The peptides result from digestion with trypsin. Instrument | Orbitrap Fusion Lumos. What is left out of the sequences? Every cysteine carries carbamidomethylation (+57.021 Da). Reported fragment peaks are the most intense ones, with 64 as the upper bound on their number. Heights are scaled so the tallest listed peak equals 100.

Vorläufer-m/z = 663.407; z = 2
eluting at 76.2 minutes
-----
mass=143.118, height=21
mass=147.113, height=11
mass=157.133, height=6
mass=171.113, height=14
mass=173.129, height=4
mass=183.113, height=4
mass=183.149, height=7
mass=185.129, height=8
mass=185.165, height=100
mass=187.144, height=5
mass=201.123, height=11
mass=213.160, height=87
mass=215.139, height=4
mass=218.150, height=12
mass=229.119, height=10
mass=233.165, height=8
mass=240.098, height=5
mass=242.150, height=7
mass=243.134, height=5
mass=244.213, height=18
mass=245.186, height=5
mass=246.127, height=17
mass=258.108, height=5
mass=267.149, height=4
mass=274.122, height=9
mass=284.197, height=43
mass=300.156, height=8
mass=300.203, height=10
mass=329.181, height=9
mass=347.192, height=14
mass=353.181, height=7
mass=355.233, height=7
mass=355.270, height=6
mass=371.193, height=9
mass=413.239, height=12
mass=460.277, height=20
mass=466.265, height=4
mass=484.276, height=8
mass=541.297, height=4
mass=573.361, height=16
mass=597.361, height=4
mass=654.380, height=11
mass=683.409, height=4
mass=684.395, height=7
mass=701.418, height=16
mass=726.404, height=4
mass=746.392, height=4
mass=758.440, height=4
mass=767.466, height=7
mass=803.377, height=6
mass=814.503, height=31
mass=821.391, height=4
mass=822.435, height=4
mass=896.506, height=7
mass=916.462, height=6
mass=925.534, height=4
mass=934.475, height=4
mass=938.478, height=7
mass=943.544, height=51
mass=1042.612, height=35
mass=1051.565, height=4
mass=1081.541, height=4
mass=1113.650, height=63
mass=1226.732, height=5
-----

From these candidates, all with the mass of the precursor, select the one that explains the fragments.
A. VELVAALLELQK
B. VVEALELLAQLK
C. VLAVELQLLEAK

Selected: C, VLAVELQLLEAK. The counts of b and y ions that match are 4 for A, 3 for B and 13 for C.

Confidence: 99%
Fragment annotation:
- int AV-CO, 143.118
- y1, 147.113
- int LA-CO, 157.133
- int AV, 171.113
- int LA, 185.129
- a2, 185.165
- y2-NH3, 201.123
- b2, 213.160
- int EL-CO, 215.139
- y2, 218.150
- int VE, 229.119
- int LQ, 242.150
- int EL, 243.134
- b3, 284.197
- int AVE, 300.156
- y3-H2O, 329.181
- y3, 347.192
- int LQL, 355.233
- int LAVE, 413.239
- y4, 460.277
- int ELQL, 484.276
- y5, 573.361
- y6-H2O, 683.409
- y6-NH3, 684.395
- y6, 701.418
- y7, 814.503
- y8-H2O, 925.534
- y8, 943.544
- y9, 1042.612
- y10, 1113.650
- y11, 1226.732
Apparently also in the isolation window: EQLAQHNIFLL [z=2] - y2 245.186, b2 258.108, b3 371.193, b7 821.391, b8 934.475, b9 1081.541